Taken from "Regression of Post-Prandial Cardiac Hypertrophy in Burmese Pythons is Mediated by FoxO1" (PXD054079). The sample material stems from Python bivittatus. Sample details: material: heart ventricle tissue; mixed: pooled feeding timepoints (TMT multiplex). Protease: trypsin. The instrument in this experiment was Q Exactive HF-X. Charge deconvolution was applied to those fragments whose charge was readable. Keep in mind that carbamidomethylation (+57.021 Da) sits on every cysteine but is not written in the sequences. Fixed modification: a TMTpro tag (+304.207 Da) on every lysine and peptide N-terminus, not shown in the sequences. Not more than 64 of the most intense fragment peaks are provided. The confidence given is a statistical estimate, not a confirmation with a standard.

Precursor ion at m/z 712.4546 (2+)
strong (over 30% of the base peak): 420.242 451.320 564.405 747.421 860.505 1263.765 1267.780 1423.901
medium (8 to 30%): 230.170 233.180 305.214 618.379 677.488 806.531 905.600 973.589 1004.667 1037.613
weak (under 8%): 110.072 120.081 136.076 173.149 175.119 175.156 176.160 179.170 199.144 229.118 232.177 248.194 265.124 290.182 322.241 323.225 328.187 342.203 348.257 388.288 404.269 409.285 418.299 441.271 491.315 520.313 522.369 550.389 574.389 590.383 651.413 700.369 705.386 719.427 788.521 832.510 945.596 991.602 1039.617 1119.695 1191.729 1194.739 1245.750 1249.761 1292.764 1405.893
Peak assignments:
internal-VV: 199.14
internal-VE: 229.12
cleaved tag: 305.21
internal-VVE: 328.19
internal-VEI: 342.20
b1+: 420.24
internal-VVEI: 441.27
y1+: 451.32
a2+: 491.32
y2+: 564.41
a3+: 590.38
b3+: 618.38
y3+: 677.49
a4+: 719.43
b4+: 747.42
y4-H2O+: 788.52
y4+: 806.53
a5+: 832.51
b5+: 860.51
y5+: 905.60
a6+: 945.60
b6+: 973.59
y6+: 1004.67
parent+: 1423.90
Possible peptides:
1. DVVEIIK - very high, 99%
Modified residues: only the fixed ones
Elemental formula: C53[13C]14H116N10[15N]4O18
Explained intensity: 66%
Backbone bonds with an ion: 6 of 6
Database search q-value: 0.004